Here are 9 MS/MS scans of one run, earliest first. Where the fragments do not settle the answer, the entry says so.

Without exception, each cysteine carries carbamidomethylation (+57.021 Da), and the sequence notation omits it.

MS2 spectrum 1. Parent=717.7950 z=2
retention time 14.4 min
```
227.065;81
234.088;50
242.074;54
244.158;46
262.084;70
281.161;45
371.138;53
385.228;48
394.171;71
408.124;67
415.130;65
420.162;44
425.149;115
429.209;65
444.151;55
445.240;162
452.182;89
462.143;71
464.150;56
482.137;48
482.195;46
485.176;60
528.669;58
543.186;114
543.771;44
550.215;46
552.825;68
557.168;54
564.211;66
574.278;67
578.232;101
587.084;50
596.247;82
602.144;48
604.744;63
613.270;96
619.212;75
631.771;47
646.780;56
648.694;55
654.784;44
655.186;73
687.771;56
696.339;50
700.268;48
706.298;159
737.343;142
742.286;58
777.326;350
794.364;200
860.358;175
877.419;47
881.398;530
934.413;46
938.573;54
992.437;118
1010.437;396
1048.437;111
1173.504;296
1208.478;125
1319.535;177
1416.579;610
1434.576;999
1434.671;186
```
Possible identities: {"CTYESGYESNPK": "99%"}
PTMs: only the fixed ones
Matched intensity: 41%
Neutral mass: 1433.575 Da
Fragment matches: 1434.576 -> prec, 881.398 -> y8, 1010.437 -> y9, 1173.504 -> y10, 794.364 -> y7, 445.240 -> y4, 737.343 -> y6, 992.437 -> y9-18, 425.149 -> b3, 262.084 -> b2, 574.278 -> y5, 234.088 -> a2
Likely also present: QVCDGVAQCQDR [z=2] - 578.232 -> y4, 777.326 -> y6, 1048.437 -> y9, 1208.478 -> y10

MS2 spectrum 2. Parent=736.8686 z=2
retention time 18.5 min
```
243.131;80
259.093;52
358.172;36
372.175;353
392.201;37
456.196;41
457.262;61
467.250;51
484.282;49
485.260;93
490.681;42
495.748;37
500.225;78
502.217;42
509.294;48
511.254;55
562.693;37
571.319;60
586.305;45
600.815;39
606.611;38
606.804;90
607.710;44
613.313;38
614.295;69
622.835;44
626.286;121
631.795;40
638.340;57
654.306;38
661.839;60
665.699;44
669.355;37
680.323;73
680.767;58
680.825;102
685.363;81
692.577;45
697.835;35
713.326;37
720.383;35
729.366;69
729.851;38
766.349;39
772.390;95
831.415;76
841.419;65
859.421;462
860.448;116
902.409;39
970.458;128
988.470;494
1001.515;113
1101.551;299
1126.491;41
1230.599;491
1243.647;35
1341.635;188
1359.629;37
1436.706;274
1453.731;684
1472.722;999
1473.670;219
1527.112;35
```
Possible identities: {"IEELESSNSHLSK": "99%"}
PTMs: none
Matched intensity: 61%
Neutral mass: 1471.723 Da
Fragment matches: 1472.722 -> prec, 988.470 -> y9, 1230.599 -> y11, 859.421 -> y8, 372.175 -> b3, 1101.551 -> y10, 1341.635 -> y12-18, 970.458 -> y9-18, 680.825 -> y12(2+) M+1, 772.390 -> y7, 485.260 -> b4, 606.804 -> y11-18(2+), 685.363 -> y6, 243.131 -> b2, 680.323 -> y12(2+), 614.295 -> b5, 841.419 -> y8-18, 457.262 -> a4, 571.319 -> y5, 259.093 -> int. EE, 467.250 -> b4-18, 484.282 -> y4, 586.305 -> a5, 1126.491 -> b10, 902.409 -> b8, 1359.629 -> y12

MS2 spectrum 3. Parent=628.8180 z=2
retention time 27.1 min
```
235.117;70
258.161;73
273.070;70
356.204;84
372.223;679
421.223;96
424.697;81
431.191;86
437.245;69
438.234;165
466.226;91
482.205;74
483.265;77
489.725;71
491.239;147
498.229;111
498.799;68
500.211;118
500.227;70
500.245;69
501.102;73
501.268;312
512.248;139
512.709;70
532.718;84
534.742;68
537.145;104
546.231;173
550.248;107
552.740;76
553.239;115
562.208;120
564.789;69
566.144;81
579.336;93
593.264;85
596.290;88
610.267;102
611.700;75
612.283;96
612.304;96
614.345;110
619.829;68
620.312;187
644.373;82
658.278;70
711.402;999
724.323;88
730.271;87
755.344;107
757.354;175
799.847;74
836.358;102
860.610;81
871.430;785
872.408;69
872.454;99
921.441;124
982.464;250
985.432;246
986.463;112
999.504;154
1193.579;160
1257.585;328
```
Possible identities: {"SGIQCPIEPQK": "99%"}
PTMs: only the fixed ones
Matched intensity: 39%
Neutral mass: 1255.621 Da
Fragment matches: 711.402 -> y6, 871.430 -> y7, 372.223 -> y3, 501.268 -> y4, 982.464 -> b9, 546.231 -> b5, 491.239 -> y8-18(2+), 614.345 -> y5, 356.204 -> y6(2+), 500.245 -> y8(2+)

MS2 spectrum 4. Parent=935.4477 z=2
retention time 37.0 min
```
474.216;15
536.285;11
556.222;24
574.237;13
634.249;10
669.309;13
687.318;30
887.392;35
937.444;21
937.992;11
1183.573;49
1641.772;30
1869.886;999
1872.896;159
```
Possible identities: {"LDEESLPAKPGVCPDDK": "90%"}
PTMs: only the fixed ones
Matched intensity: 86%
Protein: WAP four-disulfide core domain protein 3-like isoform X1 (LOC109068364, A0A9Q9Y061)
Neutral mass: 1868.881 Da
Fragment matches: 1869.886 -> prec, 1183.573 -> y11, 887.392 -> y8, 687.318 -> b6, 1641.772 -> y15, 556.222 -> b5-18, 474.216 -> y4, 574.237 -> b5, 669.309 -> b6-18, 634.249 -> y5

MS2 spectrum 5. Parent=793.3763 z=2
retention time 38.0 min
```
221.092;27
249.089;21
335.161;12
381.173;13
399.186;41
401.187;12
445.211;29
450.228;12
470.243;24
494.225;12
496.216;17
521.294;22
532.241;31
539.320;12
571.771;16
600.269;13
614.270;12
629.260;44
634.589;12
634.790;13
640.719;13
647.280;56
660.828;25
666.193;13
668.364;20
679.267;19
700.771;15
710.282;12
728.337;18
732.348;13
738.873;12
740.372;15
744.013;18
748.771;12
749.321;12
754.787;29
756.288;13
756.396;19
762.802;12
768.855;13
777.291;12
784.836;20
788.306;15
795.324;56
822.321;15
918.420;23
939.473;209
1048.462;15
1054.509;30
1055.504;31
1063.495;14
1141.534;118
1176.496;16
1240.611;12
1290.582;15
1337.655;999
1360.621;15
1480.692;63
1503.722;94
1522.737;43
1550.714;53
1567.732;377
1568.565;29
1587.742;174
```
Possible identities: {"M(ox)TPVSDPSSFSTVSK": "99%"}
PTMs: oxidation on M1
Matched intensity: 54%
Neutral mass: 1584.738 Da
Fragment matches: 1337.655 -> y13, 939.473 -> y9, 1141.534 -> y11, 647.280 -> b6, 629.260 -> b6-18, 399.186 -> int. PVSD, 1055.504 -> y10 M+1, 532.241 -> b5, 1054.509 -> y10, 445.211 -> b4, 221.092 -> a2, 660.828 -> y13-17(2+), 470.243 -> y9(2+), 521.294 -> y5, 249.089 -> b2, 668.364 -> y6, 1240.611 -> y12

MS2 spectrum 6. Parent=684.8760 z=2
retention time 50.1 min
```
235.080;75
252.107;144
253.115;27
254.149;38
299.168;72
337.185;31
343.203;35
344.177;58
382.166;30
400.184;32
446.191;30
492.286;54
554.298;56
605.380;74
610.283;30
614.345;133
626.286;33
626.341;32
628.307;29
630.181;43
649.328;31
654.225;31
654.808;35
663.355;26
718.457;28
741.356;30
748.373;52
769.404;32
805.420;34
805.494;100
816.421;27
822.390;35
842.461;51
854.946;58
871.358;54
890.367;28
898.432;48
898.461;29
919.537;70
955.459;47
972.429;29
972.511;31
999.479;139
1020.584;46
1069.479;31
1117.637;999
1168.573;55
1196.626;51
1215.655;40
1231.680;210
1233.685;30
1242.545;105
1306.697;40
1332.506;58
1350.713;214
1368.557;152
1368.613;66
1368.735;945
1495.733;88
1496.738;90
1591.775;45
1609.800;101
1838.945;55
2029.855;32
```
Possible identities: {"HNPTNSILFLGR": "99%"}
PTMs: none
Matched intensity: 49%
Neutral mass: 1367.737 Da
Fragment matches: 1117.637 -> y10, 1368.735 -> prec, 1231.680 -> y11, 252.107 -> b2, 805.494 -> y7, 235.080 -> b2-17, 605.380 -> y5, 919.537 -> y8, 1020.584 -> y9, 400.184 -> int. PTNS, 718.457 -> y6

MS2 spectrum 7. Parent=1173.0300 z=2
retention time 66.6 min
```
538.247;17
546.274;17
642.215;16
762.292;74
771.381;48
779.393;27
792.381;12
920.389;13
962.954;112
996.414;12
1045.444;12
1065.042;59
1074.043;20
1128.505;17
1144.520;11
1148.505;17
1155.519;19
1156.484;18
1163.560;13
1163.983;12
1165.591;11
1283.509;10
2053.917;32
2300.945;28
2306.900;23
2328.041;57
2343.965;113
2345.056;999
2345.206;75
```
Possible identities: {"SGFEPDEPVQITCNPQGQWR": "90%"}
PTMs: only the fixed ones
Matched intensity: 16%
Protein: Sushi domain-containing protein (A0A8C2G7J7)
Neutral mass: 2344.045 Da
Fragment matches: 962.954 -> y16(2+), 762.292 -> b7, 771.381 -> y6, 2053.917 -> y17, 546.274 -> y4, 792.381 -> y13(2+), 1045.444 -> y8

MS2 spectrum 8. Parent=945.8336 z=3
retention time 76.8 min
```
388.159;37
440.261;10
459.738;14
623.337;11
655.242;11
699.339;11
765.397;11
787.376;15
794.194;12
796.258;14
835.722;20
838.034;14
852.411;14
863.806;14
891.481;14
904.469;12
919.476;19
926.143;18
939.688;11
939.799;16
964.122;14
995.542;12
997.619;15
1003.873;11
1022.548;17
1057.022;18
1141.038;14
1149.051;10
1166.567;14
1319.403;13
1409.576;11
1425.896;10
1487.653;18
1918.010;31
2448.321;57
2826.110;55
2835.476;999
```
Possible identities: {"SYHPLTFIQTDKPIYIPGQTVNFR": "60%"}
Neutral mass: 2834.479 Da
Fragment matches: 2835.476 -> prec, 2448.321 -> y21, 388.159 -> b3, 1918.010 -> b16, 459.738 -> y8(2+), 995.542 -> y17(2+), 699.339 -> b6

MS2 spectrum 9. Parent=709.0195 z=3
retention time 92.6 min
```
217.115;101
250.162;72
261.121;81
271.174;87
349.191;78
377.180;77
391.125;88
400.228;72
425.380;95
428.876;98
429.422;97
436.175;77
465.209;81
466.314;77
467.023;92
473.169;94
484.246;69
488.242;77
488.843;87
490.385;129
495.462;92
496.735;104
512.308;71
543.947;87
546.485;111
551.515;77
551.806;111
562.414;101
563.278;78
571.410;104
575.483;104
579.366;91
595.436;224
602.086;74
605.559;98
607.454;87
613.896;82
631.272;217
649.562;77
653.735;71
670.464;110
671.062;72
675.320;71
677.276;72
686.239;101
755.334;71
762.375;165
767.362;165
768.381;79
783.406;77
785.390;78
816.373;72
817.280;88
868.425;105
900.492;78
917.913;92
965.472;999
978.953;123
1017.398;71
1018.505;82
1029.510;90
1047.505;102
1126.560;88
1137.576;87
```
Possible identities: {"DATM(ox)TILDIGIPTGFSVDSR": "90%"}
PTMs: oxidation on M4
Matched intensity: 29%
Neutral mass: 2124.037 Da
Fragment matches: 965.472 -> y9, 631.272 -> b6-18, 762.375 -> b7, 767.362 -> y7, 868.425 -> y8, 1047.505 -> b10, 1029.510 -> b10-18, 563.278 -> y5, 377.180 -> y3

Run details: Digestion protease: trypsin. The mass spectrometer was timsTOF Pro.